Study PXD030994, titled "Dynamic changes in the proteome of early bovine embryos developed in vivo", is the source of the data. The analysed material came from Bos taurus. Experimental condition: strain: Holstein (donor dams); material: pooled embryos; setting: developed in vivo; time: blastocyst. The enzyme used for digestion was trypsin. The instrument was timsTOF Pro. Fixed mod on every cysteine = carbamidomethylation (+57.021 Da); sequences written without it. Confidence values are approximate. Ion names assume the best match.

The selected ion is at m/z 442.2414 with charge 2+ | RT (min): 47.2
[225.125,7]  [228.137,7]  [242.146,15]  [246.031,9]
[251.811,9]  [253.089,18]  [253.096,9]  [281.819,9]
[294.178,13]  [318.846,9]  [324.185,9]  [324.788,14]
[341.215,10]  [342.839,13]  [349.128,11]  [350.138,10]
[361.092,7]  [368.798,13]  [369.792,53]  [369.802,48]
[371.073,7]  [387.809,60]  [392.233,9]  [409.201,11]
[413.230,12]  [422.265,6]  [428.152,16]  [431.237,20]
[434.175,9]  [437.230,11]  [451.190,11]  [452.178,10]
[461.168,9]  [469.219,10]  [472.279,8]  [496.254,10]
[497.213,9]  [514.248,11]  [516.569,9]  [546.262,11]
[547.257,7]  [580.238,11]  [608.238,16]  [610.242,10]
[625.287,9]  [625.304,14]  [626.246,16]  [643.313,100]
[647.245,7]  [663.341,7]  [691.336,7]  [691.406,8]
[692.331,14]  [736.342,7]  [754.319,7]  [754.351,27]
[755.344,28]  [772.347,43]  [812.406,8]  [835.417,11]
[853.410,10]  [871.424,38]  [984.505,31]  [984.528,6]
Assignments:
294.178,y2
431.237,y3
228.137,b2
413.230,y3-H2O
ID: NLPQHFK (0.85) / something else (0.15)
Elemental formula: C41H62N12O10; Theoretical neutral mass: 882.4712 Da; Error: -3.3 ppm; Explained intensity: 5%; Bonds covered: 3 of 6; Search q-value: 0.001; Species: Bos taurus; Order taken from the database: N1-L2, P3-Q4, F6-K7